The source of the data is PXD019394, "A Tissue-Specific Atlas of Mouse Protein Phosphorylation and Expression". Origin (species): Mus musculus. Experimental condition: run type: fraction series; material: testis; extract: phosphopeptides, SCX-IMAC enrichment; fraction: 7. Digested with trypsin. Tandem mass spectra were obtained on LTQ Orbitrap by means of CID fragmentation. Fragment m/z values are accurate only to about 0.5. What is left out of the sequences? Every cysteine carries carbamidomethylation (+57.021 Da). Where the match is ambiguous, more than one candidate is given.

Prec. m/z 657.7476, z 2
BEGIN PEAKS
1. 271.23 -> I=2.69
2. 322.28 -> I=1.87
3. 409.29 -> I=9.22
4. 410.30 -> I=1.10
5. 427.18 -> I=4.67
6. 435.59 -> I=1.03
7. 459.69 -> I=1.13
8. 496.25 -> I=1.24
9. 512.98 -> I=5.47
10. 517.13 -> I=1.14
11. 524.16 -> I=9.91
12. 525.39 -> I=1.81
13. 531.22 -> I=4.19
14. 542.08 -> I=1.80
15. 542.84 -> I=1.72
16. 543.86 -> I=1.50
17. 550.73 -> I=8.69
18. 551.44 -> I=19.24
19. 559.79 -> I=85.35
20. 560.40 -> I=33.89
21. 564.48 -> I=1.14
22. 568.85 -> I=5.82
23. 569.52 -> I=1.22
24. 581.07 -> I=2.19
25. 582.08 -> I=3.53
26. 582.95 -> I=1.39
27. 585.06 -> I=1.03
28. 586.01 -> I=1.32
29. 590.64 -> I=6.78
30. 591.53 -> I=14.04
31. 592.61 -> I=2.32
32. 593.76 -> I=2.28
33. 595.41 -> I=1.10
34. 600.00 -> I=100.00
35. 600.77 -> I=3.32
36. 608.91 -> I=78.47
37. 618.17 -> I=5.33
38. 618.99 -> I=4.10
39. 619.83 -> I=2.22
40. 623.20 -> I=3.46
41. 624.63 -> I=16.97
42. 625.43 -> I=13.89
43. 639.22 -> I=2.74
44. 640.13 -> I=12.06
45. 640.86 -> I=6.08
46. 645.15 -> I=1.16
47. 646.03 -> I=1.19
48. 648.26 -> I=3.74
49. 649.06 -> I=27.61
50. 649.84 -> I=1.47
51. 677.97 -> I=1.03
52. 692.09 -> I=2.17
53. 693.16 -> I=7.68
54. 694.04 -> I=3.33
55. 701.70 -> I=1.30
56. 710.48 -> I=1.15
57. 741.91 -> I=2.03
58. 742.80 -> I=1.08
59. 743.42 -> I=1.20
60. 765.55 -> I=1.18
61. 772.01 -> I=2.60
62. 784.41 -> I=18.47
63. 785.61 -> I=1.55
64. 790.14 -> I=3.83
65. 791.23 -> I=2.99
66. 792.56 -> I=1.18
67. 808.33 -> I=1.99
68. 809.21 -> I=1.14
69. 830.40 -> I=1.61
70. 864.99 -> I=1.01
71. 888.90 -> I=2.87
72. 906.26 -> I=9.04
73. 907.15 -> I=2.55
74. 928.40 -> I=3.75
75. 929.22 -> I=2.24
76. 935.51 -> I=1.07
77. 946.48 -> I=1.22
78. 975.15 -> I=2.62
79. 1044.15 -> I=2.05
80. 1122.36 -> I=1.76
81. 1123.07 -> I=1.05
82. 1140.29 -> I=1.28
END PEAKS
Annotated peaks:
* 271.23 = b2
* 409.29 = y3
* 410.30 = y3 isotope
* 427.18 = b4-H3PO4
* 524.16 = y4
* 608.91 = precursor-H3PO4^2+
* 623.20 = y5
* 692.09 = b5
* 693.16 = b6-H3PO4
* 694.04 = b6-H3PO4 isotope
* 790.14 = y6
* 808.33 = b7-H3PO4
* 809.21 = b7-H3PO4 isotope
* 906.26 = b7
* 907.15 = b7 isotope
* 975.15 = b8-H2O
* 1044.15 = y8
Candidate peptides:
* NRSS[Phospho]S[Phospho]VDSFR (low)
* NRS[Phospho]SS[Phospho]VDSFR (low)
* NRS[Phospho]S[Phospho]SVDSFR (very low)
Protein match: Centrosomal protein CCDC61 (Ccdc61, Q3UJV1)
Residues: 404-413
Species: Mus musculus
Precursor neutral mass: 1313.481 Da